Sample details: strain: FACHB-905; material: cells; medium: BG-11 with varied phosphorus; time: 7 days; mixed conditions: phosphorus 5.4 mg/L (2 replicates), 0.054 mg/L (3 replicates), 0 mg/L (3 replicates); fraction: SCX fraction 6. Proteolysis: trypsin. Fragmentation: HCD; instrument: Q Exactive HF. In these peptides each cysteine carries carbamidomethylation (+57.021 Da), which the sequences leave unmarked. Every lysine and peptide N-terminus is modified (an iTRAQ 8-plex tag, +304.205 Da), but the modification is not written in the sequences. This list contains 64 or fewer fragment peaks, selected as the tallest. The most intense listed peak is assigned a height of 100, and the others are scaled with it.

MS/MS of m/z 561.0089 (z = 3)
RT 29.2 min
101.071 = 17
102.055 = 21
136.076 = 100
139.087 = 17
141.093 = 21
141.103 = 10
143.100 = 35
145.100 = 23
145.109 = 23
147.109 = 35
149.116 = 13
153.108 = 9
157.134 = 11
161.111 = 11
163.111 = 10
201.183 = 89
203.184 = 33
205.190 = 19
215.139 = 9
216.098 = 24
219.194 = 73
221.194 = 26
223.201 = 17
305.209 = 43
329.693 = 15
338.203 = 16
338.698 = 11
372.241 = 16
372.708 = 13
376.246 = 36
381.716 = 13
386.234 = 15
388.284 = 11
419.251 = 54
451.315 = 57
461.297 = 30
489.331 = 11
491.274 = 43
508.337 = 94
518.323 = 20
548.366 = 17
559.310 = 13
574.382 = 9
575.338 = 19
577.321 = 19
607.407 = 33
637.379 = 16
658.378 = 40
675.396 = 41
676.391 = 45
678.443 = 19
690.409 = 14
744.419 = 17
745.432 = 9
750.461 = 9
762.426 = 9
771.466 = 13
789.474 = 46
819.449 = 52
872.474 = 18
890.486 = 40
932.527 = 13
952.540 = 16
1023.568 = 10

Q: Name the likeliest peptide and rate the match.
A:
1. AN(deam)AISQLAVGK [near certain]

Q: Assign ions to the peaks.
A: 101.071 -> immonium Q | 305.209 -> whole tag | 376.246 -> b(1) | 451.315 -> y(1) | 491.274 -> b(2) | 508.337 -> y(2) | 607.407 -> y(3) | 675.396 -> b(4) | 678.443 -> y(4) | 744.419 -> b(5)-18 | 762.426 -> b(5) | 872.474 -> b(6)-18 | 890.486 -> b(6)

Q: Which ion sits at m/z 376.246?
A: The peak at m/z 376.246 is the ion b(1), which here means the first residue (A), charge 1+.